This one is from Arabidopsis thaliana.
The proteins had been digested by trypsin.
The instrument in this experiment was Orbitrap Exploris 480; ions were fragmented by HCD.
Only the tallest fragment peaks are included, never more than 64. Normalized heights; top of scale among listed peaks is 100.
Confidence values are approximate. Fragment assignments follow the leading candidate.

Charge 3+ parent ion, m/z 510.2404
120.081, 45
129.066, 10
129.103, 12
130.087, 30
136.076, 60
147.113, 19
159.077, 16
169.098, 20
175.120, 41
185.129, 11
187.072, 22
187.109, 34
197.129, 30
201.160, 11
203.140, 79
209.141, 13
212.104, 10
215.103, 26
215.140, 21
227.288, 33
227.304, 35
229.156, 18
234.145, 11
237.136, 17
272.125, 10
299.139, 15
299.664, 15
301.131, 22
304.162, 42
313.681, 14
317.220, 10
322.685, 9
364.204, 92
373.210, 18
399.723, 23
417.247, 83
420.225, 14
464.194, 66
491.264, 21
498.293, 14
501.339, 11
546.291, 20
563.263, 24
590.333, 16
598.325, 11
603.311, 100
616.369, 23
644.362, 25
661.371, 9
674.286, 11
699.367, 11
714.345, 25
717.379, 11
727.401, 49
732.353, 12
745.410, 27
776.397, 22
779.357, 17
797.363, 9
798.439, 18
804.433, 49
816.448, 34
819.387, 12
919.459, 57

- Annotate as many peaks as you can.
    175.120 y1 +R
  304.162 y2 +E
  417.247 y3 +L
  546.291 y4 +E
  603.311 y5 +G
  732.353 y6 +E
  819.387 y7 +S
  464.194 b3 +YYH
  563.263 b4 +V
  797.363 b6 +FS
  714.345 y6-H2O
  779.357 b6-H2O
  299.139 a2
  120.081 imm. F
  136.076 imm. Y

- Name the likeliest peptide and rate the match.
  YYHVFSEGELER
How sure: very strong

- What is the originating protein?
  tRNA (carboxymethyluridine(34)-5-O)-methyltransferase (TRM9, Q94A09), residues 361 to 372 (shared; other genes: 3).

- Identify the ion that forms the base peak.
  m/z 603.311: y5, the last 5 residues (GELER), charge 1+.

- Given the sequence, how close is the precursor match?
  That is an error of 0.0 ppm, since the calculated m/z is 510.2404.

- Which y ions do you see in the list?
  y1, y2, y3, y4, y5, y6 and y7.